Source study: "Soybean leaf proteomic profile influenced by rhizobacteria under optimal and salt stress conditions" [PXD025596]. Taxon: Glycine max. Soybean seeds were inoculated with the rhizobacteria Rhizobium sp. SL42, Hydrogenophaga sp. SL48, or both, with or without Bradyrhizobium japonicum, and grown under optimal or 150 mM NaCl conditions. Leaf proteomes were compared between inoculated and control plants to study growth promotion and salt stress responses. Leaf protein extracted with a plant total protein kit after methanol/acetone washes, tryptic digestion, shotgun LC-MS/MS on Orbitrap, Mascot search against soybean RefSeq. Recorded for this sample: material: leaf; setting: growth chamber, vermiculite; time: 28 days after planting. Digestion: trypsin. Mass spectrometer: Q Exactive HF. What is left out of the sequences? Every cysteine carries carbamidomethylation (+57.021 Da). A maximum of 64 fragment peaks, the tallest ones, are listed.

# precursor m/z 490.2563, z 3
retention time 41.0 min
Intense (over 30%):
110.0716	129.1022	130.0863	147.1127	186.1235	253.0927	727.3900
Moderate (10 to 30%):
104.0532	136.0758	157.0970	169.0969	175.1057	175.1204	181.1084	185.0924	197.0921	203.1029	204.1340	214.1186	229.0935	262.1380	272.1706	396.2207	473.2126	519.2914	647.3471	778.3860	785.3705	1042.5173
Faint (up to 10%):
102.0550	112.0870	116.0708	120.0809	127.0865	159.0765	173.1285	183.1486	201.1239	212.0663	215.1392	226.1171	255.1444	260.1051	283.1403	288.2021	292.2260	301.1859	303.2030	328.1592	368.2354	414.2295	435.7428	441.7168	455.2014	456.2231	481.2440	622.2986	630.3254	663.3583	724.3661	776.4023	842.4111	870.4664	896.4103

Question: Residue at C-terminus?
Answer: Lysine (K).

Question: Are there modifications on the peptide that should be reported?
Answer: No, none to report.

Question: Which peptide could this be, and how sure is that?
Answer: VNNVGDQRPINDK
Confidence: 0.99
Other possibilities: none

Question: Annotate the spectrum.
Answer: [(129.1022, "y1-H2O"), (130.0863, "y1-NH3"), (147.1127, "y1"), (186.1235, "a2"), (214.1186, "b2"), (262.1380, "y2"), (1042.5173, "y9"), (197.0921, "b2-NH3"), (435.7428, "y7++"), (870.4664, "y7"), (328.1592, "b3"), (112.0870, "immonium R-NH3")]

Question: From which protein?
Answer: alpha-glucosidase (LOC100802518, A0A0R0I6Y6), residues 485 to 497.

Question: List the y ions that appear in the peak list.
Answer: y1, y2, y7 and y9.

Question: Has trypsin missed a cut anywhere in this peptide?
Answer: None.

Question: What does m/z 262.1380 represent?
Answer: It is y2 at m/z 262.1380: the last 2 residues (DK), charge 1+.